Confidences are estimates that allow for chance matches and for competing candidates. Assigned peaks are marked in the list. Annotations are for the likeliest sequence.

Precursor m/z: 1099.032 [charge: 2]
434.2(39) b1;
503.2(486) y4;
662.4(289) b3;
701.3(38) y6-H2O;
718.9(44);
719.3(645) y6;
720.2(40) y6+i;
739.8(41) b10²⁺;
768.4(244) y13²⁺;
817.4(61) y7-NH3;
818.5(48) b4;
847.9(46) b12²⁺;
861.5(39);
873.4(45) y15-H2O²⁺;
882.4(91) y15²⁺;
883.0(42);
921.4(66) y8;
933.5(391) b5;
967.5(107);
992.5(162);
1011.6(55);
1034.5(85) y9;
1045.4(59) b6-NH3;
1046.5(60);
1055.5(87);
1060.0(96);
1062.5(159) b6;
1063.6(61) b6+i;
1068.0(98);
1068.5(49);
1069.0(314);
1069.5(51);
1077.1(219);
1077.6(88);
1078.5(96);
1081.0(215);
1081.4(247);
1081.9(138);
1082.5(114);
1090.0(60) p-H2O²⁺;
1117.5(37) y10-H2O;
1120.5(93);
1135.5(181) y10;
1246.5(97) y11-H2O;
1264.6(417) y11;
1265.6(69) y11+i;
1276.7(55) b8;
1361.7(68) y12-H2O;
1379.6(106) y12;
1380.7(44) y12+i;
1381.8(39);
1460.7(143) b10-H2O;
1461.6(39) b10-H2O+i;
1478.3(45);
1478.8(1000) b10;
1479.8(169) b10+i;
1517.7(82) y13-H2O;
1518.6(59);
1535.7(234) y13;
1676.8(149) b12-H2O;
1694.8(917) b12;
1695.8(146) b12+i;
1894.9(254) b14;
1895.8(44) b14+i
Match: [TMTpro]-ELDRDETLSDTDAEQR
Confidence: 99%
PTMs: a TMTpro tag on the N-terminus; Elemental formula: C82[13C]7H146N24[15N]2O38; Calculated monoisotopic mass: 2196.0467 Da; Protein match: non-specific serine/threonine protein kinase (KY5_4865, A0A291QEK8); Protein positions: 54-69

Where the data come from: The biological material was derived from Streptomyces formicae. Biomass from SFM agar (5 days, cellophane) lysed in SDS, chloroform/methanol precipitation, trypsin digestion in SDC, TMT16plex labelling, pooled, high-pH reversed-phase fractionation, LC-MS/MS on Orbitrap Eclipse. Sample details: material: whole-cell biomass; medium: SFM agar; time: 5 days growth. The protein sample was treated with trypsin for digestion. Spectra from Orbitrap Eclipse, fragmentation method CID. Fragment m/z values are accurate only to about 0.5.